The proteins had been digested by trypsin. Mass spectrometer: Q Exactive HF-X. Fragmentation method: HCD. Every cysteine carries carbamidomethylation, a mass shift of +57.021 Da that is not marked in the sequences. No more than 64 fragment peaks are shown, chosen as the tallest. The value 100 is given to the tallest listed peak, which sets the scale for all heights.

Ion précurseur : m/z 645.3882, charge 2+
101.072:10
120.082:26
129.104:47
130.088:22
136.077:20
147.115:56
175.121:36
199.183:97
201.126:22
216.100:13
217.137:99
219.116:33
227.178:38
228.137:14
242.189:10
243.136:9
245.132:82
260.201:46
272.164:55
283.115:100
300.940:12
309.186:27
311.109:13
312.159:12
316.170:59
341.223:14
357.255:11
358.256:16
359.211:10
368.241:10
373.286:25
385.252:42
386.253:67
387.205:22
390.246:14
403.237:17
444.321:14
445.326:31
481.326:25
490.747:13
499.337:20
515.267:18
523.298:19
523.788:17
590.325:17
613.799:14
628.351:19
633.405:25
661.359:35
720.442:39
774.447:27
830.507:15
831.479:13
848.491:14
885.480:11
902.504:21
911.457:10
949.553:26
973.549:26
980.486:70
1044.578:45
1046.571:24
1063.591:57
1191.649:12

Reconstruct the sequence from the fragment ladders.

Precursor at m/z 645.3882 and 2+, hence neutral mass 1288.762 Da.

y fragments, read from the C-terminus, starting with one water and one proton (19.018):
y1 147.115: +128.097 = K
y2 260.201: +113.086 = L/I
y3 373.286: +113.085 = L/I
y5 633.405: +260.119 = perhaps L/I + M(+15.99), or P + Y (order unknown)
y6 720.442: +87.037 = S
y8 949.553: +229.111 = perhaps Q + T (order unknown)
y9 1063.591: +114.038 = N
Whole peptide (MH+) minus the last y ion: 226.18 = a gap consistent with L/I + L/I

From the N-terminus, the b series, with one proton (1.007) as its origin:
b2 227.178: +226.171 = a gap consistent with L/I + L/I
b3 341.223: +114.045 = N

Result: {226.171}N{229.111}S{260.119}LLK, incomplete where a mass is shown. L = Leu or Ile.

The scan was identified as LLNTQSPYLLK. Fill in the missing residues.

Gap 226.171 -> LL (226.168)
Gap 229.111 -> TQ (229.106)
Gap 260.119 -> PY (260.116)
Its calculated mass is 1288.739 Da, and the precursor gives 1288.762.

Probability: 99%
Assignments:
147.115  y1 +K
260.201  y2 +L
373.286  y3 +L
633.405  y5 +PY
720.442  y6 +S
949.553  y8 +TQ
1063.591  y9 +N
227.178  b2 +LL
341.223  b3 +N
129.104  y1-H2O
130.088  y1-NH3
242.189  y2-H2O
831.479  y7-NH3
1046.571  y9-NH3
523.298  y9-H2O^2
523.788  y9-NH3^2
199.183  a2
390.246  YLL internal
101.072  immonium Q
136.077  immonium Y